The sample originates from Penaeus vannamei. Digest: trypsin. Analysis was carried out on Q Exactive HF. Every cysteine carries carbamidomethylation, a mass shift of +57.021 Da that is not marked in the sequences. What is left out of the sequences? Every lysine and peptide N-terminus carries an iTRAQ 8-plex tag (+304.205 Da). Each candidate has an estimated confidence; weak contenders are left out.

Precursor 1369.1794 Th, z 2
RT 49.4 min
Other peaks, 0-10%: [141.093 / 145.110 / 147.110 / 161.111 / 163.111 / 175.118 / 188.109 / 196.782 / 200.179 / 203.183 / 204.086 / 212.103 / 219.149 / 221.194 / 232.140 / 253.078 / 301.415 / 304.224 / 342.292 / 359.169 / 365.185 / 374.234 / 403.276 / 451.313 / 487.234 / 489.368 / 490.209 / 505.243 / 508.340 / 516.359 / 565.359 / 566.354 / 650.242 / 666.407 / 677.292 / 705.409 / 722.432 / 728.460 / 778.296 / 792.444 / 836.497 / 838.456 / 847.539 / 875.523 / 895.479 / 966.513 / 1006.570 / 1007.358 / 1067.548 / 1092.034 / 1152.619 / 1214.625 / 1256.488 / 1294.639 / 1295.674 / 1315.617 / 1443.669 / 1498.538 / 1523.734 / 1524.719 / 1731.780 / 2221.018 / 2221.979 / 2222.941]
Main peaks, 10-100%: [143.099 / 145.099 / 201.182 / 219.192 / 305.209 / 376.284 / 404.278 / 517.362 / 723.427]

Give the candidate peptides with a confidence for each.
VIPNFMCQGGDFTAGN[+0.9840]GTGGK, probability 0.99

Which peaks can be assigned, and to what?
- 212.10: internal PN
- 305.21: cleaved tag
- 359.17: internal PNF
- 376.28: a1
- 404.28: b1
- 451.31: y1
- 489.37: a2
- 490.21: internal PNFM
- 508.34: y2
- 517.36: b2
- 565.36: y3
- 650.24: internal PNFMC
- 666.41: y4
- 705.41: y5-H2O
- 723.43: y5
- 728.46: b4
- 778.30: internal PNFMCQ
- 838.46: y6
- 875.52: b5
- 895.48: y7
- 966.51: y8
- 1006.57: b6
- 1067.55: y9
- 1214.63: y10
- 1294.64: b8
- 1523.73: b11
- 1731.78: y15
- 2221.02: y19

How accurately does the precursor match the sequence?
Calculated m/z: 1369.1803; error: -0.7 ppm.

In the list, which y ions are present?
y1, y2, y3, y4, y5, y6, y7, y8, y9, y10, y15 and y19.